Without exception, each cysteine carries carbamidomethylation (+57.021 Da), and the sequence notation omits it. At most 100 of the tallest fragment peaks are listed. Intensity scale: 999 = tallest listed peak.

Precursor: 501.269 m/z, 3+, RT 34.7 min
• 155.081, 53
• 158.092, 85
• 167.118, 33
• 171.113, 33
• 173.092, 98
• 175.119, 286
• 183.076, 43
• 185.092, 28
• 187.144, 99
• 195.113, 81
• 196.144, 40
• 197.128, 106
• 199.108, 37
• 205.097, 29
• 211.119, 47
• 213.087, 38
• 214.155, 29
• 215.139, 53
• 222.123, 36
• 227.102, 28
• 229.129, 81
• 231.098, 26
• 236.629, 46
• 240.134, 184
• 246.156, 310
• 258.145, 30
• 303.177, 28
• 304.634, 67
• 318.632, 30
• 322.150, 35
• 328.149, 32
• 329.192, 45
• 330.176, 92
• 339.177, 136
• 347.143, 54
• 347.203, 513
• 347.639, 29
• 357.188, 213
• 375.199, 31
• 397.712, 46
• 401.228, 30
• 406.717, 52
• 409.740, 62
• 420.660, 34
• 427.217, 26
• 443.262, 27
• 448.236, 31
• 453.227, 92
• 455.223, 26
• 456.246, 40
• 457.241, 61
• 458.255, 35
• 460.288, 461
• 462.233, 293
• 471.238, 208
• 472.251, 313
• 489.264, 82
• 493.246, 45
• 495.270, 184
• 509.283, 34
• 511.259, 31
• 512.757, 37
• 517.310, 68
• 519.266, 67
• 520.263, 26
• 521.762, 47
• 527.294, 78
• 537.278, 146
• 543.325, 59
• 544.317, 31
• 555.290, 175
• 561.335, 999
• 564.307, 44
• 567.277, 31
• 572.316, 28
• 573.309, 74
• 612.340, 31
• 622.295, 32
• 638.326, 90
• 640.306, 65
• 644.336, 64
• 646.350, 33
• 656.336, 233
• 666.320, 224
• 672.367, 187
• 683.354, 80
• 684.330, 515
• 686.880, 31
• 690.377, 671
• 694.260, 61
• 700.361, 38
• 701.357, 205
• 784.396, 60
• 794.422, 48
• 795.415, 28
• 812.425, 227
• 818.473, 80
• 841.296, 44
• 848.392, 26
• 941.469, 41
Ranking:
1) EARPTEKETLTAR | 99%
Modified residues: none; Molecular formula: C62H108N20O23; Bond coverage: 10 of 12; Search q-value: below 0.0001; From protein: Polyribonucleotide nucleotidyltransferase (pnp, Q5LN23); Protein's organism: Ruegeria pomeroyi; Observed mass: 1500.785 Da
Peak labels: 158.092: y1-NH3 | 171.113: int PT-CO | 173.092: a2 | 175.119: y1 | 183.076: b2-H2O | 187.144: int TL-CO | 197.128: int TL-H2O | 199.108: int PT | 213.087: int TE-H2O | 215.139: int TL | 229.129: y2-NH3 | 231.098: int TE | 240.134: int EK-H2O | 246.156: y2 | 258.145: int EK | 328.149: int PTE | 329.192: a3 | 330.176: y3-NH3 | 339.177: b3-H2O | 347.203: y3 | 357.188: b3 | 397.712: b7-H2O++ | 401.228: y7-NH3++ | 406.717: b7++ | 409.740: y7++ | 443.262: y4-NH3 | 456.246: int PTEK | 458.255: y12+++ | 460.288: y4 | 462.233: b8-H2O++ | 471.238: b8++ | 495.270: parent-H2O+++ | 512.757: b9-H2O++ | 521.762: b9++ | 527.294: a5 | 537.278: b5-H2O | 543.325: y5-H2O | 555.290: b5 | 561.335: y5 | 564.307: y10-H2O++ | 573.309: y10++ | 656.336: a6 | 666.320: b6-H2O | 672.367: y6-H2O | 684.330: b6 | 686.880: y12++ | 690.377: y6 | 794.422: b7-H2O | 812.425: b7 | 818.473: y7 | 941.469: b8
Probably mixed in: QLDCHGM[Oxidation]ATPEAR (3+, m/z 501.22): 375.199: y3 | 472.251: y4 | 644.336: y6 | 848.392: y8

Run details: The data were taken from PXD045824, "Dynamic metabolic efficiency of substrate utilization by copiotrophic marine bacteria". The study covers Alteromonas macleodii and Ruegeria pomeroyi DSS-3. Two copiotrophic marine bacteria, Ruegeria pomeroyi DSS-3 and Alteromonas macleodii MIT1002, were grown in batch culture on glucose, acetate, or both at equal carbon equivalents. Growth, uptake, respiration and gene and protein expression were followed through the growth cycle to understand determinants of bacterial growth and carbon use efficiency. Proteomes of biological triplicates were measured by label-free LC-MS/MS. Proteins were digested with trypsin. Acquired on Orbitrap Fusion.